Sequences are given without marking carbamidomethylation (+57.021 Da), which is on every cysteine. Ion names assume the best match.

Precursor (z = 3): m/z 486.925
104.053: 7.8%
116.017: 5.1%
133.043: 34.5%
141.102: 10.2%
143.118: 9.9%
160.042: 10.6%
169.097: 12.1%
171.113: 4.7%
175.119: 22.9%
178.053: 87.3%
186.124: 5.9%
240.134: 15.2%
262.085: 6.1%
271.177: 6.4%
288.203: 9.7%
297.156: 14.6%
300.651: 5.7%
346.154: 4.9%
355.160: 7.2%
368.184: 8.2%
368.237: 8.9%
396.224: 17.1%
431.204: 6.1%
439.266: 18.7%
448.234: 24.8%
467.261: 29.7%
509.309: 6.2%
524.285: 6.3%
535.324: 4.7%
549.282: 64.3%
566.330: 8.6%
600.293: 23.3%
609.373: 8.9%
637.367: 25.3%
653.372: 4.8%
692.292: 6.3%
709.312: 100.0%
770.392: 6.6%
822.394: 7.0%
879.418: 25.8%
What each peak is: y5 at 709.312, y4 at 549.282, Imm-C(cam) at 133.043, b6 at 467.261, y7 at 879.418, b8 at 637.367, y3 at 448.234, y1 at 175.119, a6 at 439.266, int(PAAGV) at 396.224, b3 at 240.134, int(PAAG) at 297.156, b2 at 169.097, a2 at 141.102, int(LG-CO) at 143.118, y2 at 288.203, a8 at 609.373, y5 2+ at 355.160, y6 at 822.394, y2-NH3 at 271.177, y5-NH3 at 692.292, int(PAAGVL) at 509.309, int(CT) at 262.085, y3-NH3 at 431.204, y5-H2O 2+ at 346.154, int(LG) at 171.113
First choice: APAAGVLGLCTCLR - 99%
Modifications: only the fixed ones; Calculated monoisotopic mass: 1457.7483 Da; Backbone bonds with an ion: 10 of 13; Precursor neutral mass: 1457.753 Da; Order not shown by the fragments: A1-P2, A4-V6

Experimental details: Proteolytic enzyme: trypsin. Tandem mass spectra were obtained on Q Exactive by means of HCD fragmentation.